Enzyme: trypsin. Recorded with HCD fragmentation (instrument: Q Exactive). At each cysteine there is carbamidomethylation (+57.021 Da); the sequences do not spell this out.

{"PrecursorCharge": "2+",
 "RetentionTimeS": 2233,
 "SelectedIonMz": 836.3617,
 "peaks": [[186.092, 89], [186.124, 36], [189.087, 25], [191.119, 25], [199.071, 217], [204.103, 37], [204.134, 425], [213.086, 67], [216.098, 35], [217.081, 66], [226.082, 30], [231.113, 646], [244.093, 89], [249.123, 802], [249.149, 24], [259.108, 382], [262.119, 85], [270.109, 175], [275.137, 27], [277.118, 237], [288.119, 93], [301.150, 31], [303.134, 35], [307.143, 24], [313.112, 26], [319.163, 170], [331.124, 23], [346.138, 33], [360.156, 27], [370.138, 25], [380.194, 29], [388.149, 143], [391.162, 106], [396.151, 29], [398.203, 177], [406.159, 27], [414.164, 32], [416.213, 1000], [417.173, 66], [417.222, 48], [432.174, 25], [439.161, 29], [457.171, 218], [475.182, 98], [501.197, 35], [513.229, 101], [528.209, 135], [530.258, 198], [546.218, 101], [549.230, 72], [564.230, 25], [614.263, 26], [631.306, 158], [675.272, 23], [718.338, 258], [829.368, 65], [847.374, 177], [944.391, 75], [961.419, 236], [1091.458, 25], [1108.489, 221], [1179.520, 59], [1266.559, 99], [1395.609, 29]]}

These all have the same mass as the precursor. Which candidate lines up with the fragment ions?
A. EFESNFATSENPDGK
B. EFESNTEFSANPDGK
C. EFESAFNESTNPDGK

C (EFESAFNESTNPDGK). Ion types: b and y; matched: 10 for A, 9 for B and 15 for C.

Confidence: high, 99%
Identified fragments:
  416.213 y(4)
  249.123 a(2)
  204.134 y(2)
  259.108 b(2)-H2O
  718.338 y(7)
  277.118 b(2)
  961.419 y(9)
  1108.489 y(10)
  199.071 int ES-H2O
  530.258 y(5)
  847.374 y(8)
  398.203 y(4)-H2O
  270.109 int PDG
  319.163 y(3)
  631.306 y(6)
  388.149 b(3)-H2O
  391.162 int FNE
  513.229 y(5)-NH3
  546.218 b(5)-H2O
  1266.559 y(12)
  475.182 b(4)-H2O
  288.119 int ESA
  244.093 int NE
  262.119 int FN
  944.391 y(9)-NH3
  213.086 int PD
  217.081 int ES
  829.368 y(8)-H2O
  1179.520 y(11)
  186.124 y(2)-H2O
  216.098 int TN
  301.150 y(3)-H2O
  226.082 int NE-H2O
  1395.609 y(13)
  406.159 b(3)
  313.112 int NES-H2O
  1091.458 y(10)-NH3
  189.087 int ST
  564.230 b(5)
  432.174 int NEST
  331.124 int NES